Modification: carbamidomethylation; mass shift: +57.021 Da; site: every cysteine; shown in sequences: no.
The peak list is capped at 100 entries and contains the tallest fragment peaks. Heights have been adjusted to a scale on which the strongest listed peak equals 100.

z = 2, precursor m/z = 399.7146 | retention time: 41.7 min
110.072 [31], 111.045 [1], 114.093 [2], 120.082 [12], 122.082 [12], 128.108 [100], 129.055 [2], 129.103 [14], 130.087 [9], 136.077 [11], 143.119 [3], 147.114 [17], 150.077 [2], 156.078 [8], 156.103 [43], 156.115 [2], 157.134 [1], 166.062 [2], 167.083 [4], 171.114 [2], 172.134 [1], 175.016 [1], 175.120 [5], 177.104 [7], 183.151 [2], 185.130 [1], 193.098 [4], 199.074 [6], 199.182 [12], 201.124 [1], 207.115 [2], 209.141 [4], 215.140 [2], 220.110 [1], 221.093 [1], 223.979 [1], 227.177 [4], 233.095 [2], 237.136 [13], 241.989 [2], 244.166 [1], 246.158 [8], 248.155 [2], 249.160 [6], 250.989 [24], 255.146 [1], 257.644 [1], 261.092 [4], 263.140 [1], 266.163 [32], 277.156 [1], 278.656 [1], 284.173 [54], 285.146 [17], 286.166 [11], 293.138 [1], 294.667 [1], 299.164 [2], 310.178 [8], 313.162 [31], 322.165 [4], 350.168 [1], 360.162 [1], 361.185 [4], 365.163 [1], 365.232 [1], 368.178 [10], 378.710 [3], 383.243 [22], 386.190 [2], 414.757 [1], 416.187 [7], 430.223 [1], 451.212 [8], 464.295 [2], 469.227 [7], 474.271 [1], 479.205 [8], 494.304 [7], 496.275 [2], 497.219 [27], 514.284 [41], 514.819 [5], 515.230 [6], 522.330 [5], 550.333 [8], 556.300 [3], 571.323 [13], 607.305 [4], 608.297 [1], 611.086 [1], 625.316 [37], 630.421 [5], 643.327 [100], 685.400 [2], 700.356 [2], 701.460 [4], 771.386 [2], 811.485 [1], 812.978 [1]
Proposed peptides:
  [+42.0106]-LEMVHK - 0.50
  [+42.0106]-IEMVHK - 0.50
Precursor neutral mass: 797.415 Da
Peak identities for the leading candidate:
110.072,H immonium
128.108,a1
129.103,y1-H2O
130.087,y1-NH3
147.114,y1
156.103,b1
209.141,int. VH-CO
233.095,int. EM-CO
237.136,int. VH
257.644,y4++
261.092,int. EM
266.163,y2-H2O
284.173,y2
285.146,b2
313.162,y5-H2O++
322.165,y5++
360.162,int. EMV
365.232,y3-H2O
368.178,int. MVH
383.243,y3
416.187,b3
496.275,y4-H2O
497.219,int. EMVH
514.284,y4
625.316,y5-H2O
643.327,y5

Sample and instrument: organism=Homo sapiens. Fragment ions were generated by HCD.